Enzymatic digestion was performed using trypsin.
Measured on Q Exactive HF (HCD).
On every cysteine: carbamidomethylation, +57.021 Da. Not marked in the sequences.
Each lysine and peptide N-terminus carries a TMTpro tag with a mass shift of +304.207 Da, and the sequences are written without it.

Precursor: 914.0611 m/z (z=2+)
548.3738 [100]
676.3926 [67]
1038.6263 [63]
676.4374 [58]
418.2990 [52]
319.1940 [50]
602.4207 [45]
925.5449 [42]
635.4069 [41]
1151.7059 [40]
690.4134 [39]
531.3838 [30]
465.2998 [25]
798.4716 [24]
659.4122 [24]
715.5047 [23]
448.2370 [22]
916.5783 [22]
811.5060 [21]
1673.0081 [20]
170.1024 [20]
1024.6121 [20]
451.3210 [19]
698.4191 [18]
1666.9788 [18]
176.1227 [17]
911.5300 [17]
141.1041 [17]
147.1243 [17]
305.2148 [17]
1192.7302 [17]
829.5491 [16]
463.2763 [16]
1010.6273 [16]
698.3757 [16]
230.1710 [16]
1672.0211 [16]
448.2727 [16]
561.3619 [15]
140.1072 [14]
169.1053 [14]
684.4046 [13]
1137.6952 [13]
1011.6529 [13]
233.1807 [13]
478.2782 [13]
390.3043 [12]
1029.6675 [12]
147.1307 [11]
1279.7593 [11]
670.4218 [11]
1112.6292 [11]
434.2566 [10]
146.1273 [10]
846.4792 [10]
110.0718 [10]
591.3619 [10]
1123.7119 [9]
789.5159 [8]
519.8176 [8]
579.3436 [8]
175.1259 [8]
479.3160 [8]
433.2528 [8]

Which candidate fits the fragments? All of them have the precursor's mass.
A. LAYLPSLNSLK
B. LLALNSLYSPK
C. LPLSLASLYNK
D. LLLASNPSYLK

Answer: B
Matched b and y ions per candidate: 2 for A, 14 for B, 2 for C and 6 for D.

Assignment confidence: 90%
Explained peaks: 548.37 -> y2+, 418.30 -> b1+, 602.42 -> b3+, 635.41 -> y3+, 531.38 -> b2+, 798.47 -> y4+, 715.50 -> b4+, 916.58 -> b6+, 451.32 -> y1+, 305.21 -> whole tag, 1192.73 -> b8+, 829.55 -> b5+, 1011.65 -> b7-H2O+, 390.30 -> a1+, 1029.67 -> b7+, 1279.76 -> b9+, 1112.63 -> y7+